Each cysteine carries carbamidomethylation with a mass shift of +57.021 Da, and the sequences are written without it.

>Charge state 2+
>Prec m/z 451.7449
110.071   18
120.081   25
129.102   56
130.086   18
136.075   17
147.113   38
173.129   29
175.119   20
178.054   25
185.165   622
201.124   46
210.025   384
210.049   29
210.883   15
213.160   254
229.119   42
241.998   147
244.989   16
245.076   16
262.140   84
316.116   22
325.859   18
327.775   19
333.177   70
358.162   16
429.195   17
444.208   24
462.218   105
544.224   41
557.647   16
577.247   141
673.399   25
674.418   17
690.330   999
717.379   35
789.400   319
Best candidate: IVLDEADK
Match probability: 0.85
Other contenders: LVLDEADK (confidence 0.10)
Modifications: none | Precursor mass error: -0.5 ppm | Bonds covered: 7 of 7 | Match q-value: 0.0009 | Neutral mass: 901.475 Da
Fragment ions, assuming the first: 129.102 is y1-H2O | 130.086 is y1-NH3 | 147.113 is y1 | 185.165 is a2 | 201.124 is internal LD-CO | 213.160 is b2 | 229.119 is internal LD | 245.076 is internal DE | 262.140 is y2 | 316.116 is internal DEA | 333.177 is y3 | 358.162 is internal LDE | 429.195 is internal LDEA | 444.208 is y4-H2O | 462.218 is y4 | 577.247 is y5 | 690.330 is y6 | 789.400 is y7

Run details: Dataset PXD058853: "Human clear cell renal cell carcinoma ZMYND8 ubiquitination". Taxonomy: Homo sapiens. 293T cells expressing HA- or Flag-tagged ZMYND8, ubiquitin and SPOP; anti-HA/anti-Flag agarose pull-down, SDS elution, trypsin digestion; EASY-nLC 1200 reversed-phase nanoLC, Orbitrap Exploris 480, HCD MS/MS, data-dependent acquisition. Conditions of this sample: strain: HEK293T; material: cell lysate immunoprecipitate; genotype: overexpression of tagged ZMYND8, ubiquitin and SPOP. Digestion of the proteins employed trypsin. Where isotope peaks gave a fragment's charge, it was converted to its singly charged m/z.